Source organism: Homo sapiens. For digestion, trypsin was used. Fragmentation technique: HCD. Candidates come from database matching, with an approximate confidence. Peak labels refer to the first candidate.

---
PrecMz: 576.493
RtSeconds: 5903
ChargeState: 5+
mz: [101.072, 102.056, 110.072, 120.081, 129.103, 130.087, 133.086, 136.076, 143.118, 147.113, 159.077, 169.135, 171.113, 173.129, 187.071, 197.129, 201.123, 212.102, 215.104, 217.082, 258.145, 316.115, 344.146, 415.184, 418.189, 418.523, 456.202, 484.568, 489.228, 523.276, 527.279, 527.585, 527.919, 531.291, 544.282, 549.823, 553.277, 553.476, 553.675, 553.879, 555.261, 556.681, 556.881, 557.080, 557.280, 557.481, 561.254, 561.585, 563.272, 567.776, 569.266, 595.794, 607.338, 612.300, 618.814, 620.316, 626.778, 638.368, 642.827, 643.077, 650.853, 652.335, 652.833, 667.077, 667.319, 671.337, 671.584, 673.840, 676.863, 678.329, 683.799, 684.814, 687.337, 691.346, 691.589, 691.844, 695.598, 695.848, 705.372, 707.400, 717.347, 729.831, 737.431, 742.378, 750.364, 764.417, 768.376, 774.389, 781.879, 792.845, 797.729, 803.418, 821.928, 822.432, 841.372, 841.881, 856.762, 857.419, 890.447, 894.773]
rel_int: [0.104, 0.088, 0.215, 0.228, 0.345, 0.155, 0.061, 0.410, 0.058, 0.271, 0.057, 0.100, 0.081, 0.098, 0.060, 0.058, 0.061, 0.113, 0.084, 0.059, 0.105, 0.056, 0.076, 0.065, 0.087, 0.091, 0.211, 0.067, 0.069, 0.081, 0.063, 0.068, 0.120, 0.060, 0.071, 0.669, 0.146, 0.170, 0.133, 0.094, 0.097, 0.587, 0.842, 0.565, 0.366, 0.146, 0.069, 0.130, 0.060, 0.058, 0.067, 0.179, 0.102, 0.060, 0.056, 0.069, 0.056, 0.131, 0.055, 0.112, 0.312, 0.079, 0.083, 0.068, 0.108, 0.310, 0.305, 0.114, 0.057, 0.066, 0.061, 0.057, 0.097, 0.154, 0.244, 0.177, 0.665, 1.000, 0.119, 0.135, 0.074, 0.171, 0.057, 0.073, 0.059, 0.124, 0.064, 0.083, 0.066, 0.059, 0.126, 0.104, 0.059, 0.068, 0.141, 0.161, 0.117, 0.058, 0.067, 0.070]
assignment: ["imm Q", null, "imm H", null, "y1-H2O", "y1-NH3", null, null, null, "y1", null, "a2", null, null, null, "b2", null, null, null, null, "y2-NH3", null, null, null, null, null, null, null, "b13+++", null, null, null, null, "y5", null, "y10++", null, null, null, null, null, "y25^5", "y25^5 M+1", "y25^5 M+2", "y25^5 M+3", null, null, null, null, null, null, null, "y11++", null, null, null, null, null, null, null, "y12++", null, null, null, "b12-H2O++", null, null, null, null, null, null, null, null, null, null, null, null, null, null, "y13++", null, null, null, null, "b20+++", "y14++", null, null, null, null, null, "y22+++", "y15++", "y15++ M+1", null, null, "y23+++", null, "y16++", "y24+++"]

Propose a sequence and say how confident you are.
VPNC(+57.02)SGTRNLHDNLSDLRAQVAANQK
Posterior probability: 99%